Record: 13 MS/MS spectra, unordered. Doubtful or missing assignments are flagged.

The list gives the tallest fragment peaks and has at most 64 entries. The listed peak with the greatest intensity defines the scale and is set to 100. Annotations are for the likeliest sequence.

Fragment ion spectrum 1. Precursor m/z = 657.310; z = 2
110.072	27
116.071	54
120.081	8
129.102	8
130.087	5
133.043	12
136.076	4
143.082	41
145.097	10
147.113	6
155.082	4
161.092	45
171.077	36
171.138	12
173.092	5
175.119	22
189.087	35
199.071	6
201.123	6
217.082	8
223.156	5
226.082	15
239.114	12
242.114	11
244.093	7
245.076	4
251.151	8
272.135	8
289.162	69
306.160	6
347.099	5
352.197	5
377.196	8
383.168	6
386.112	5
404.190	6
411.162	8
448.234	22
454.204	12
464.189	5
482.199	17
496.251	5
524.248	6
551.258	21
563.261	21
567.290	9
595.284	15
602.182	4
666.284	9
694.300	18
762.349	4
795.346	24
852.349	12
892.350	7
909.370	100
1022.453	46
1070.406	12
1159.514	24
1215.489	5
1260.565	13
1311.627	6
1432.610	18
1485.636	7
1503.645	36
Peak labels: none made
Peptide call: not identified

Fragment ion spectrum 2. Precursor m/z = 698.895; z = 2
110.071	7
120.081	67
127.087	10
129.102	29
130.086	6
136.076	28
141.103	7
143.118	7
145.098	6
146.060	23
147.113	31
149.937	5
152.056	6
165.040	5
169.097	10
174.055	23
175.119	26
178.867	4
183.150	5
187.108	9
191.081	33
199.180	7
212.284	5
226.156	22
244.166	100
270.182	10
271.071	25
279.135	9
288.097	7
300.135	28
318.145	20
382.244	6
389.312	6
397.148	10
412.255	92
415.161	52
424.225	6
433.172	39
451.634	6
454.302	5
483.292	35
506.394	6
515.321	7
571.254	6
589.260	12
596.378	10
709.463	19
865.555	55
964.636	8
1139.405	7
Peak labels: none made
Peptide call: not identified

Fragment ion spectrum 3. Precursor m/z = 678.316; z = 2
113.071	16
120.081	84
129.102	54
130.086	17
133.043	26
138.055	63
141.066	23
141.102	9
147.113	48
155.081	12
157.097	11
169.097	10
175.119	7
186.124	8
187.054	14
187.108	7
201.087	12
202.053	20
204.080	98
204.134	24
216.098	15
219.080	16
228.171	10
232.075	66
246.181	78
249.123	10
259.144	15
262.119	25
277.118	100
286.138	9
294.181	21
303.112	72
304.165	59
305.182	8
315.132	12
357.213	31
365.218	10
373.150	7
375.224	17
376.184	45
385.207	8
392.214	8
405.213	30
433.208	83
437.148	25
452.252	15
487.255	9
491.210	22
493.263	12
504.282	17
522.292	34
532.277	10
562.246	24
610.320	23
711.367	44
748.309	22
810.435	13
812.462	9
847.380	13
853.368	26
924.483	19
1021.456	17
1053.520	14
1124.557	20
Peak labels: 120.081 -> immonium F, 303.112 -> b3, 129.102 -> y1-H2O, 147.113 -> y1, 133.043 -> immonium C(cam), 294.181 -> y2, 924.483 -> y8, 130.086 -> y1-NH3, 1053.520 -> y9
Peptide call: AAC[Carbamidomethyl]ESNTNITFK
Chance of being right: 0.65
Other contenders: AC[Carbamidomethyl]AESNTNITFK (prob. 0.05)
The peaks leave doubt about the order of one residue pair.

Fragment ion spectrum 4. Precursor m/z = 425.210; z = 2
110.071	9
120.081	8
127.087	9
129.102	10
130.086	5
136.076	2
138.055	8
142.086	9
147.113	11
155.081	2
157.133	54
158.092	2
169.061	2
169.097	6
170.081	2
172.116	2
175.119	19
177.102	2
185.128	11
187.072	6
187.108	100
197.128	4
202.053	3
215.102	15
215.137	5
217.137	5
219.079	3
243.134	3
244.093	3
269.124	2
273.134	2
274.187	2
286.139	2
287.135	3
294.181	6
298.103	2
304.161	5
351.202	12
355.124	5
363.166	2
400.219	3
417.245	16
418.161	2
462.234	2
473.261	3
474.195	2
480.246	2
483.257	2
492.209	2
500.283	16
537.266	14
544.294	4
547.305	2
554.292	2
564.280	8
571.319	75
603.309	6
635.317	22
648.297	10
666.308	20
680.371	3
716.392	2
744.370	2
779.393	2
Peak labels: 187.108 -> a2, 571.319 -> y5-CH4SO, 635.317 -> y5, 175.119 -> y1, 500.283 -> y4-CH4SO, 417.245 -> y3, 215.102 -> b2, 564.280 -> y4, 304.161 -> y2, 287.135 -> y2-NH3, 400.219 -> y3-NH3, 158.092 -> y1-NH3, 286.139 -> b3
Peptide call: DVAM[Oxidation]LER
Chance of being right: 0.85

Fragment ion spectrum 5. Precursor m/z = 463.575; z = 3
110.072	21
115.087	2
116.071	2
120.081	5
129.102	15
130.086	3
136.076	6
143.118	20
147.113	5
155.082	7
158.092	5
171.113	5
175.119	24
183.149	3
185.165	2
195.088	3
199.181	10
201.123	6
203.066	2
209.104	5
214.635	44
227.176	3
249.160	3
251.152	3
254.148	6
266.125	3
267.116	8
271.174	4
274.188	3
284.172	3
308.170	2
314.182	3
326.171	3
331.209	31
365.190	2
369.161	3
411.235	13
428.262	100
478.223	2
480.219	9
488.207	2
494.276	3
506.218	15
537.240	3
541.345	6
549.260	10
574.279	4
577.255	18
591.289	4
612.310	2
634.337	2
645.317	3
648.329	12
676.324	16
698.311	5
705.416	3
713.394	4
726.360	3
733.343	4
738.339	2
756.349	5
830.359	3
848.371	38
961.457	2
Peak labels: none made
Peptide call: no peptide assigned

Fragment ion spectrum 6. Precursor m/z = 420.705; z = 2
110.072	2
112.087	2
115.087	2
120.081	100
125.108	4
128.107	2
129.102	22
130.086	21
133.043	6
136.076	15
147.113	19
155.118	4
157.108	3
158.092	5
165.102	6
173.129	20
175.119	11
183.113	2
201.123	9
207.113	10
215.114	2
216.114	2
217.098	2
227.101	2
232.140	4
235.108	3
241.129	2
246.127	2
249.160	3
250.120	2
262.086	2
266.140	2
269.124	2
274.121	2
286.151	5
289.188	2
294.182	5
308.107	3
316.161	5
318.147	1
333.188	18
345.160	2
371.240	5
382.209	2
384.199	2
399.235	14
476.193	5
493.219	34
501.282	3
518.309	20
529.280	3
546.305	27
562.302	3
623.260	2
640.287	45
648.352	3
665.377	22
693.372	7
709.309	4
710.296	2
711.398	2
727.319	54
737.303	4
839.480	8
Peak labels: 120.081 -> immonium F, 727.319 -> y6, 640.287 -> y5, 493.219 -> y4, 173.129 -> a2, 333.188 -> y3, 175.119 -> y1, 207.113 -> int. SF-CO, 201.123 -> b2, 133.043 -> immonium C(cam), 316.161 -> y3-NH3, 476.193 -> y4-NH3, 158.092 -> y1-NH3, 232.140 -> y2, 709.309 -> y6-H2O, 308.107 -> int. FC[Carbamidomethyl], 235.108 -> int. SF, 157.108 -> y1-H2O, 112.087 -> immonium R-NH3, 262.086 -> int. C[Carbamidomethyl]T, 183.113 -> b2-H2O, 710.296 -> y6-NH3, 217.098 -> int. SF-H2O, 623.260 -> y5-NH3, 215.114 -> y2-NH3
Peptide call: LSFC[Carbamidomethyl]TGR
Chance of being right: 0.98

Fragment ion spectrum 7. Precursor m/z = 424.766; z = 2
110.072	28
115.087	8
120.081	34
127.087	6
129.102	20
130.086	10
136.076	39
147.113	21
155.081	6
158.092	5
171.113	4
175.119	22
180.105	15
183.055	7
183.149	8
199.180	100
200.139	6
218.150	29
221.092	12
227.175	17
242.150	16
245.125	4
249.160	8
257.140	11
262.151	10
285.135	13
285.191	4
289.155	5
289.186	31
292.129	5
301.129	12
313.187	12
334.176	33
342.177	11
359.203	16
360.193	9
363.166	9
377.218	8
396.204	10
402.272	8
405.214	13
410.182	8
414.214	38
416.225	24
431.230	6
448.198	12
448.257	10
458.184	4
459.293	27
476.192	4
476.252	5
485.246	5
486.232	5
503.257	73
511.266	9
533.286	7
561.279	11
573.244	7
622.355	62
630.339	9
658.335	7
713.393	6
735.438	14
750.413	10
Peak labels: 199.180 -> a2, 622.355 -> y6, 136.076 -> immonium Y, 334.176 -> int. LYG, 289.186 -> y3, 218.150 -> y2, 459.293 -> y5, 147.113 -> y1, 129.102 -> y1-H2O, 227.175 -> b2, 242.150 -> int. GLA, 735.438 -> y7, 405.214 -> int. YGLA, 313.187 -> int. GLAA, 130.086 -> y1-NH3, 402.272 -> y4, 200.139 -> y2-H2O
Peptide call: LLYGLAAK
Chance of being right: 0.98

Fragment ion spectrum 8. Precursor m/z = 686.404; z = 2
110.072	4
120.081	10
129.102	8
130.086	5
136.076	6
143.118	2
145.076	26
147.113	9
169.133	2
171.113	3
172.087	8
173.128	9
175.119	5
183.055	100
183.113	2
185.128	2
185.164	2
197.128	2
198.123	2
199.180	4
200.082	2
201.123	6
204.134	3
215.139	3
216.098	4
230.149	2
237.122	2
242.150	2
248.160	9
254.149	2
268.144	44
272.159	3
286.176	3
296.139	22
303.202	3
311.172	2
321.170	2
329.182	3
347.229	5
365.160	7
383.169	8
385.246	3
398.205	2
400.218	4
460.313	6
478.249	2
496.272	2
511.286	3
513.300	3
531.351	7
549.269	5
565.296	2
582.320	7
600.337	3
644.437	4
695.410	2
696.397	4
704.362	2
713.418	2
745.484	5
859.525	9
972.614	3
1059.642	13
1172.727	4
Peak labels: none made
Peptide call: no confident match

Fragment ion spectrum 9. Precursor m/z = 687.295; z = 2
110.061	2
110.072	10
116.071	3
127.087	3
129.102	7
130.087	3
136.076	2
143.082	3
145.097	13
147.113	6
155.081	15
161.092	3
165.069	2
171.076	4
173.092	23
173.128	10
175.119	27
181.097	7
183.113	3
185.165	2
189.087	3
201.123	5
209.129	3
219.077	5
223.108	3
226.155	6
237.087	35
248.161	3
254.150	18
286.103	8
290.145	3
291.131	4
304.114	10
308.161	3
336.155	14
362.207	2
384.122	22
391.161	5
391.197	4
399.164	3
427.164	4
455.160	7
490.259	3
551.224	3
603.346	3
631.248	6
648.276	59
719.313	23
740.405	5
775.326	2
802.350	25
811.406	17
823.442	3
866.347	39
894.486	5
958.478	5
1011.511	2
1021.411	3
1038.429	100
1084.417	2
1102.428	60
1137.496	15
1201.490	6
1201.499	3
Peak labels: none made
Peptide call: no confident match

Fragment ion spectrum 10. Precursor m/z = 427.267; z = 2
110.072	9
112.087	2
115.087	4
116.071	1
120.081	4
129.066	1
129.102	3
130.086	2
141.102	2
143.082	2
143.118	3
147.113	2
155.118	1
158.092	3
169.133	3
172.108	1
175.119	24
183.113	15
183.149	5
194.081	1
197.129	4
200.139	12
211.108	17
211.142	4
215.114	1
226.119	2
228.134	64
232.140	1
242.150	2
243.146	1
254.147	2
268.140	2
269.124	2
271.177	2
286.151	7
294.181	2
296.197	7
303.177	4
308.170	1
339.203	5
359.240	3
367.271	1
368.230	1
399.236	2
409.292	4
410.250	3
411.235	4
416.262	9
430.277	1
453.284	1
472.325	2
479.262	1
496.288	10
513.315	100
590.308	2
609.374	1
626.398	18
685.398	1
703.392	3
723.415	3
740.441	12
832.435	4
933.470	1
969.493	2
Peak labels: 513.315 -> y4, 228.134 -> b2, 175.119 -> y1, 626.398 -> y5, 211.108 -> b2-NH3, 200.139 -> a2, 740.441 -> y6, 496.288 -> y4-NH3, 416.262 -> y3, 286.151 -> y2-NH3, 183.149 -> int. IP-CO, 339.203 -> int. PLQ, 303.177 -> y2, 211.142 -> int. IP, 723.415 -> y6-NH3, 158.092 -> y1-NH3, 399.236 -> y3-NH3, 112.087 -> immonium R-NH3, 242.150 -> int. LQ, 609.374 -> y5-NH3
Peptide call: LNIPLQR
Chance of being right: 0.95

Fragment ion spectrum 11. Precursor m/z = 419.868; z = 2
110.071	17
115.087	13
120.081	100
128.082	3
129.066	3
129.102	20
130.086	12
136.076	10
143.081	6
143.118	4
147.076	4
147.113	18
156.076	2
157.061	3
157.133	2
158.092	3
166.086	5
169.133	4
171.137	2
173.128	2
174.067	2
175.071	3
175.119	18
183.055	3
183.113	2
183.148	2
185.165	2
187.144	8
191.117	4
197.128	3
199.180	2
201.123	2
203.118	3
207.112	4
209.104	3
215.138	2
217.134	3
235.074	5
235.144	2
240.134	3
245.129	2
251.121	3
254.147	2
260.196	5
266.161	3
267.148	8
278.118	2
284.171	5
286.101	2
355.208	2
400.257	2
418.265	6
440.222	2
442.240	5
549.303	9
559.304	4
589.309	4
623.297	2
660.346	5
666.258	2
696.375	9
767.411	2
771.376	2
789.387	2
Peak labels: none made
Peptide call: unidentified

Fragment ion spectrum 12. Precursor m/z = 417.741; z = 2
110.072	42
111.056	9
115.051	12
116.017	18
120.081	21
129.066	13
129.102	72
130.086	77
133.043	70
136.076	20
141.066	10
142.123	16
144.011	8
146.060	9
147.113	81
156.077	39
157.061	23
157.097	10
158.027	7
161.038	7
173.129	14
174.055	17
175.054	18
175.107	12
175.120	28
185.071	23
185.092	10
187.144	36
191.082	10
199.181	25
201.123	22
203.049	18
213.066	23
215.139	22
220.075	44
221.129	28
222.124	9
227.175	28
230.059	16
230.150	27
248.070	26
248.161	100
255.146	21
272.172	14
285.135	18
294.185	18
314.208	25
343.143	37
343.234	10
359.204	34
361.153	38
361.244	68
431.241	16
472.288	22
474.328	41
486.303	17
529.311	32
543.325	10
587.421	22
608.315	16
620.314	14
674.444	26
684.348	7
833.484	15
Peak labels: 248.161 -> y2, 147.113 -> y1, 130.086 -> y1-NH3, 129.102 -> y1-H2O, 133.043 -> a1, 361.244 -> y3, 220.075 -> a2, 474.328 -> y4, 361.153 -> b3, 343.143 -> b3-H2O, 187.144 -> int. LT-CO, 227.175 -> int. LI, 230.150 -> y2-H2O, 248.070 -> b2, 674.444 -> y6, 314.208 -> int. SLI, 199.181 -> int. LI-CO, 201.123 -> int. SL, 215.139 -> int. LT, 230.059 -> b2-H2O, 173.129 -> int. SL-CO, 343.234 -> y3-H2O
Peptide call: C[Carbamidomethyl]SLILTK
Chance of being right: 0.95

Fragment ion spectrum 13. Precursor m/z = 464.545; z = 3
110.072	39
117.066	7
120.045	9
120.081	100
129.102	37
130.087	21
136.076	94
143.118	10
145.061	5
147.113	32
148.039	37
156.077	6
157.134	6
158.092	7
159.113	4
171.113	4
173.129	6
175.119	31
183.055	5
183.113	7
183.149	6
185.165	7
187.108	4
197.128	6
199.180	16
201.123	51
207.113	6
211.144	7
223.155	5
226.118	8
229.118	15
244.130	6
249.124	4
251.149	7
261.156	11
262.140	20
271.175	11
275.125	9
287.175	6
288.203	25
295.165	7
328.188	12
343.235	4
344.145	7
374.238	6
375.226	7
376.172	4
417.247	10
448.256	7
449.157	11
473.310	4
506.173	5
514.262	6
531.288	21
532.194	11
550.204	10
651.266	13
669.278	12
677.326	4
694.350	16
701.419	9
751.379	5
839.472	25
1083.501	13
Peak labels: none made
Peptide call: none found

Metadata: The study's record names Spodoptera frugiperda and Trichoplusia ni. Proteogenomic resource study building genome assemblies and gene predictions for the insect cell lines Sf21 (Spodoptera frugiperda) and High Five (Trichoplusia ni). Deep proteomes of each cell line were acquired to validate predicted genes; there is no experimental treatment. Cell pellets lysed by sonication in RapiGest, reduced/alkylated, TCA precipitated, LysC/trypsin digested, HLB desalted, offline high-pH RP fractionation into 10 pooled fractions; nanoLC-MS/MS DDA HCD on Orbitrap Fusion Lumos. Digestion: trypsin. Fragment m/z values are singly charged equivalents where a charge could be assigned, and as recorded otherwise.